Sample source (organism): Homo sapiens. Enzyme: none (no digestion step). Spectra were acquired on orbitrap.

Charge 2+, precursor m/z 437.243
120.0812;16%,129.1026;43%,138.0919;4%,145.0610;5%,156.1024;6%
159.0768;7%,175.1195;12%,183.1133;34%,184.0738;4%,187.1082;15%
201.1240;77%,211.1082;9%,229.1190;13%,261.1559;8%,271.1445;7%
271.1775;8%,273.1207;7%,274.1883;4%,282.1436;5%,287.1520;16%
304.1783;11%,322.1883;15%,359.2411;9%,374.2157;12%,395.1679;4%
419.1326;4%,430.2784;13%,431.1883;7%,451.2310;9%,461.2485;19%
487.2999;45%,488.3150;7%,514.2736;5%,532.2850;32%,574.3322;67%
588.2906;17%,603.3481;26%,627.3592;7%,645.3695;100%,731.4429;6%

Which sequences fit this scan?
1) EVASGAARI - almost certain

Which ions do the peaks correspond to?
359.2411: y3 +ARI | 430.2784: y4 +A | 487.2999: y5 +G | 574.3322: y6 +S | 645.3695: y7 +A | 229.1190: b2 +EV | 271.1775: y2-NH3 | 627.3592: y7-H2O | 211.1082: b2-H2O | 282.1436: b3-H2O | 201.1240: a2 | 145.0610: int. SG | 159.0768: int. AS

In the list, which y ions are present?
y3, y4, y5, y6 and y7.

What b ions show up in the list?
b2.